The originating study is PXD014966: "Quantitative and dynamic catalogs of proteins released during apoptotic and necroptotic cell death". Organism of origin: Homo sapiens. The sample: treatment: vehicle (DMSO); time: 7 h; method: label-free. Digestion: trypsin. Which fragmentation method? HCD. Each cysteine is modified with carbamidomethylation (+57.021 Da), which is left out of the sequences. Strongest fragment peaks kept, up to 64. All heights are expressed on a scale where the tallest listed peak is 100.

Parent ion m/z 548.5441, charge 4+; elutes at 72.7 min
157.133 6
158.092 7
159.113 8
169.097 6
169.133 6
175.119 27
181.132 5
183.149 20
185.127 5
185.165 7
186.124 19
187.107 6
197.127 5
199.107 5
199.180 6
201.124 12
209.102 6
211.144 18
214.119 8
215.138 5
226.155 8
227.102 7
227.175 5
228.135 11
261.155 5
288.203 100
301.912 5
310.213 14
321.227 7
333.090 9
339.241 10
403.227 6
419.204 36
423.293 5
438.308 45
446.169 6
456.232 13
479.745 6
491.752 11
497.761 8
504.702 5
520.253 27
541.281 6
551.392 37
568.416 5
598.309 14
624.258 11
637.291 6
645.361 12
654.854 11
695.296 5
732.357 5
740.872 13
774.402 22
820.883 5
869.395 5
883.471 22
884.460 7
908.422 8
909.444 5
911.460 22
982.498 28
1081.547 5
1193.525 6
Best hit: KPLVLCGDLNVAHEEIDLR - 0.99
Formula: C95H159N27O30S | Precursor mass error: +0.3 ppm | Matched intensity: 64% | Cleavages seen: 15 of 18 | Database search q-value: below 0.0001 | Protein match: DNA repair nuclease/redox regulator APEX1 (APEX1, P27695) | Taxon: Homo sapiens | Observed mass: 2190.147 Da
Peak labels: y1-NH3 = 158.092, y1 = 175.119, internal NV-CO = 186.124, internal AH = 209.102, b4-NH3²⁺ = 211.144, internal NV = 214.119, b2 = 226.155, internal LN = 228.135, y2 = 288.203, internal PLV = 310.213, b3-H2O = 321.227, b3 = 339.241, y3 = 403.227, b4 = 438.308, internal LCGD = 446.169, y7²⁺ = 456.232, y8²⁺ = 491.752, y9²⁺ = 541.281, b5 = 551.392, y10²⁺ = 598.309, y5 = 645.361, y11²⁺ = 654.854, y13-NH3²⁺ = 732.357, y13²⁺ = 740.872, y6 = 774.402, y14²⁺ = 820.883, b8 = 883.471, y7 = 911.460, y8 = 982.498